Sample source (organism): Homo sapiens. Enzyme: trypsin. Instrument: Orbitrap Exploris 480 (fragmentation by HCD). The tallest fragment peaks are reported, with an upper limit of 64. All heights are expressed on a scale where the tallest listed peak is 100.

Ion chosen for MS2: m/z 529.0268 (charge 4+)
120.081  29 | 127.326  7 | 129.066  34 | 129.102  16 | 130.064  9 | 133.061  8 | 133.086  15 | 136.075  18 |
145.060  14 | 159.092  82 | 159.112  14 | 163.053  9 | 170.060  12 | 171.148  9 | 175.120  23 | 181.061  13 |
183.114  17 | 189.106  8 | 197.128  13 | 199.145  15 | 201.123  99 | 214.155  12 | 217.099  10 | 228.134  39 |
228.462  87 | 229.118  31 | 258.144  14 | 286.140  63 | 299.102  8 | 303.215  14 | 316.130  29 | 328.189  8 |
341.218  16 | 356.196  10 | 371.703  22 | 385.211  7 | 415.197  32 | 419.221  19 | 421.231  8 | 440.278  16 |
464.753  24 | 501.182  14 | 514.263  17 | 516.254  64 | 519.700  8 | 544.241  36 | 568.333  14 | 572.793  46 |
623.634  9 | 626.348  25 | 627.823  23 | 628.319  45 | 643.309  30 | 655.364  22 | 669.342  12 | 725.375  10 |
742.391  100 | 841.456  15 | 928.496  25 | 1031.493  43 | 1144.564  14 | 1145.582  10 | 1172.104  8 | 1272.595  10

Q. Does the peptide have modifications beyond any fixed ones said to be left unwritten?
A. None to report.

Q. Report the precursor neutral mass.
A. 2112.078 Da = 4 × (m/z − 1.00728).

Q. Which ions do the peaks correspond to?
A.
b6: 742.39
a2: 201.12
immonium W: 159.09
y9(2+): 516.25
y10(2+): 572.79
y11-NH3(2+): 628.32
y9: 1031.49
VQ internal: 228.13
b4: 544.24
b3: 415.20
b2: 229.12
b5: 643.31
WE internal: 316.13
y8: 928.50
y8(2+): 464.75
y1: 175.12
y11-H2O(2+): 627.82
y6(2+): 371.70
y5: 655.36
WEVV internal: 514.26
y3: 440.28
VQI internal: 341.22
b7: 841.46
VV internal: 199.15
y4: 568.33
y2: 303.22
IC internal: 217.10
y6-NH3: 725.38
VV-CO internal: 171.15
y5(2+): 328.19
y7(2+): 421.23
IC-CO internal: 189.11

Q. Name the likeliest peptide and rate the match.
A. {"DLWEVVVQICSVSSQHKR": 0.99}

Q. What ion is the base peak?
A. The peak at m/z 742.391 is assigned to b6, which represents the first 6 residues (DLWEVV), charge 1+.

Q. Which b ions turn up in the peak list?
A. b2, b3, b4, b5, b6 and b7.

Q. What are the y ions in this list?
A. y1, y2, y3, y4, y5, y6, y7, y8, y9 and y10.